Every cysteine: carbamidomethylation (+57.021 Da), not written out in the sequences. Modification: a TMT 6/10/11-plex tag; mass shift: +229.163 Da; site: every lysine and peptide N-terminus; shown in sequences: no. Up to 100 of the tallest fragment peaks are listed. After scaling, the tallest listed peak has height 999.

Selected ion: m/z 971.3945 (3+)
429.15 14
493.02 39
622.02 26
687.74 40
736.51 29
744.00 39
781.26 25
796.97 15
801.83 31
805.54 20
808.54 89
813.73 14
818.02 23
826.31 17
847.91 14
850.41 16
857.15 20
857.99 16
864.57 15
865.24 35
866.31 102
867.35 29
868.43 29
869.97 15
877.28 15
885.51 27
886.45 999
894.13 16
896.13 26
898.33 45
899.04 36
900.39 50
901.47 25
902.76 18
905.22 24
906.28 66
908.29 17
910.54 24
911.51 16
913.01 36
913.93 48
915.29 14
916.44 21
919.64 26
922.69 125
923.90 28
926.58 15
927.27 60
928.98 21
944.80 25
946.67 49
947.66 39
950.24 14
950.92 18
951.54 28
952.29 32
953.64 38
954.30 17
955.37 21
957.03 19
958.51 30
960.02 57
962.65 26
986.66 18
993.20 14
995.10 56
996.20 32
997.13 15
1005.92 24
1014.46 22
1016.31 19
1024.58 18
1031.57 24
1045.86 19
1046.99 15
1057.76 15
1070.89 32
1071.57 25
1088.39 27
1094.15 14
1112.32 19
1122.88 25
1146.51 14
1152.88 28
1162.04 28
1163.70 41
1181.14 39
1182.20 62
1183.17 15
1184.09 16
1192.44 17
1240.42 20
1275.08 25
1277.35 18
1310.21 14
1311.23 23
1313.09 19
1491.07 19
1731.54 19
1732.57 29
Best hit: STSGNDDSTS[Phospho]LDLEWEDEEGM[Oxidation]NR 0.60 or STSGNDDST[Phospho]SLDLEWEDEEGM[Oxidation]NR 0.20 or STSGNDDS[Phospho]TSLDLEWEDEEGM[Oxidation]NR 0.10
Localization is not certain.
Protein: AP1AR (Ap1ar, E9PYF7)
Organism: Mus musculus
Assignments, assuming the first: 493.02 = y4 | 622.02 = y5 | 687.74 = b11^2 | 801.83 = b13^2 | 866.31 = y7 or b14^2 | 906.28 = b7 | 1181.14 = y9

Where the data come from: The analysed material came from Mus musculus. Conditions of this sample: strain: Collaborative Cross strains (mixed in multiplex); material: liver; treatment: fasted 6 hours; extract: Fe-NTA phosphopeptide enrichment; multiplexed samples: male and female mice of 58 Collaborative Cross strains plus pooled reference. Digestion: trypsin. Tandem mass spectra were obtained by CID. Fragment tolerance: 0.5 m/z.